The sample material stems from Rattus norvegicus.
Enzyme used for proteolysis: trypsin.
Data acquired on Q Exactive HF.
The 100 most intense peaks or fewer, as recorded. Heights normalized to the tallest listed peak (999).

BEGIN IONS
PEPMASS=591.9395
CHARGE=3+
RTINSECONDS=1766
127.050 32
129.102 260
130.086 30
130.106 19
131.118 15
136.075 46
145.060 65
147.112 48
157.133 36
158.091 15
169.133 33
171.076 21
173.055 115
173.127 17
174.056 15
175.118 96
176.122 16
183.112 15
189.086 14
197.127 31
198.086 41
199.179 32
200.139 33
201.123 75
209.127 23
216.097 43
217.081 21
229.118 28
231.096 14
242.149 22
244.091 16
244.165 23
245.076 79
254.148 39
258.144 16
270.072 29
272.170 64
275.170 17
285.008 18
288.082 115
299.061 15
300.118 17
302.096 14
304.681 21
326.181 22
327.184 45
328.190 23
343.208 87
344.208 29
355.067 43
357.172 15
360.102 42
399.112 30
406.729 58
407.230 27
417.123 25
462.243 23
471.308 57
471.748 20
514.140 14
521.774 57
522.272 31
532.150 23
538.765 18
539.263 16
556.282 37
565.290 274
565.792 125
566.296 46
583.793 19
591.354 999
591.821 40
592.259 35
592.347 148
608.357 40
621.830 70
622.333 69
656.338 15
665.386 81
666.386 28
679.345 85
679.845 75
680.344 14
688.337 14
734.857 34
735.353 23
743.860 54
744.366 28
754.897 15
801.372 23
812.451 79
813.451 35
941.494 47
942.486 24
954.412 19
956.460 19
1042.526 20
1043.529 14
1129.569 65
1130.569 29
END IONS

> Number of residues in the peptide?
It contains 16 residues.

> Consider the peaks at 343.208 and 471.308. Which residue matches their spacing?
Between the peaks lies a gap of 128.100, matching lysine (K), for which the residue mass is 128.095.

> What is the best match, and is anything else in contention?
DGDEDISTEFGHKAPR (prob. 0.99)

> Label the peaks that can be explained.
| m/z | ion |
|---|---|
| 145.06 | a2+ |
| 158.09 | y1-NH3+ |
| 171.08 | internal-ST-H2O |
| 173.06 | b2+ |
| 173.13 | internal-IS-CO |
| 175.12 | y1+ |
| 176.12 | y1+ isotope |
| 183.11 | internal-IS-H2O |
| 189.09 | internal-ST |
| 200.14 | internal-KA |
| 201.12 | internal-IS |
| 217.08 | internal-DE-CO |
| 229.12 | internal-DI |
| 231.10 | internal-TE |
| 245.08 | internal-DE |
| 270.07 | b3-H2O+ |
| 272.17 | y2+ |
| 288.08 | b3+ |
| 302.10 | internal-GDE |
| 304.68 | y5++ |
| 326.18 | y3-NH3+ |
| 343.21 | y3+ |
| 344.21 | y3+ isotope |
| 360.10 | internal-DED |
| 399.11 | b4-H2O+ |
| 406.73 | y7++ |
| 407.23 | y7++ isotope |
| 417.12 | b4+ |
| 462.24 | y8-H2O++ |
| 471.31 | y4+ |
| 514.14 | b5-H2O+ |
| 521.77 | y9++ |
| 522.27 | y9++ isotope |
| 532.15 | b5+ |
| 556.28 | y10-H2O++ |
| 565.29 | y10++ |
| 565.79 | y10++ isotope |
| 566.30 | y10++ 2nd isotope |
| 608.36 | y5+ |
| 621.83 | y11++ |
| 622.33 | y11++ isotope |
| 665.39 | y6+ |
| 666.39 | y6+ isotope |
| 679.35 | y12++ |
| 679.85 | y12++ isotope |
| 680.34 | y12++ 2nd isotope |
| 734.86 | y13-H2O++ |
| 735.35 | y13-H2O++ isotope |
| 743.86 | y13++ |
| 744.37 | y13++ isotope |
| 801.37 | y14++ |
| 812.45 | y7+ |
| 813.45 | y7+ isotope |
| 941.49 | y8+ |
| 1042.53 | y9+ |
| 1043.53 | y9+ isotope |
| 1129.57 | y10+ |
| 1130.57 | y10+ isotope |

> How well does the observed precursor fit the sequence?
Referenced to the computed m/z of 591.9395, the error is +0.1 ppm.

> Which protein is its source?
Histidine-rich calcium binding protein (Hrc, Q80W59), residues 490 to 505.

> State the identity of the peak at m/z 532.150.
m/z 532.150 represents b5+, namely the first 5 residues (DGDED), charge 1+.